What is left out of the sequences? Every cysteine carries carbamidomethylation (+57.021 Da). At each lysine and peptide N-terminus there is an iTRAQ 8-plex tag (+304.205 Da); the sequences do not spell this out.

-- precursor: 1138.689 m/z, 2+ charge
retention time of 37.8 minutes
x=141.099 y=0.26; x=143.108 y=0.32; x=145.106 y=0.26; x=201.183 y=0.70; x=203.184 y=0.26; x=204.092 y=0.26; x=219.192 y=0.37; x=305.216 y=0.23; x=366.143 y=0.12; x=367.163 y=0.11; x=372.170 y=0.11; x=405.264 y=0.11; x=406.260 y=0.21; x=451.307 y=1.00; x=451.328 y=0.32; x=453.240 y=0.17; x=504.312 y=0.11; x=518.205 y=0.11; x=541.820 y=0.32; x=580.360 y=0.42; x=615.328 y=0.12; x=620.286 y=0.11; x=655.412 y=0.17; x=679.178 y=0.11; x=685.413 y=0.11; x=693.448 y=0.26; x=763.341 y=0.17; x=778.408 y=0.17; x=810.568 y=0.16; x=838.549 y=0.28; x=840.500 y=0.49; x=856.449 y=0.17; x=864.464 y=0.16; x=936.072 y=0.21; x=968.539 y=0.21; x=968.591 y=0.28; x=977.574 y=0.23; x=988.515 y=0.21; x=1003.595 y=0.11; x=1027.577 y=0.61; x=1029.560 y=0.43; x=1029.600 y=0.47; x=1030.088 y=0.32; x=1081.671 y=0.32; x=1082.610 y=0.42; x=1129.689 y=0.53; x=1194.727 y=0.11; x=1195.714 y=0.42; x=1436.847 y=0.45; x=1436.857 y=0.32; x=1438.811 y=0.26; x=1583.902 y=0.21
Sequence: TKEDIIQFIEK
Assignment confidence: 99%
Lower-ranked matches: n/a
Modifications: only the fixed ones
Matched intensity: 32%
Bonds covered: 7 of 10
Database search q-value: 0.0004
Protein match: Protein disulfide-isomerase (Ahy_A07g033739, A0A445C9Y8)
Residues: 473-483
Taxon: Arachis hypogaea
Observed mass: 2275.363 Da
Explained peaks: 406.260 b1, 580.360 y2, 693.448 y3, 810.568 a2, 838.549 b2, 840.500 y4, 936.072 y10++, 1081.671 y6, 1082.610 b4, 1129.689 precursor-H2O++, 1194.727 y7, 1195.714 b5, 1436.857 b7, 1438.811 y9, 1583.902 b8

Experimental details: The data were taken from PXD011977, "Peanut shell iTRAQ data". Taxon: Arachis hypogaea. Sample conditions: run type: fraction series; material: shell; extract: high-pH reversed-phase peptide fraction; itraq channels: mixed treatment conditions. Cleaved with trypsin. For these measurements the instrument was TripleTOF 5600.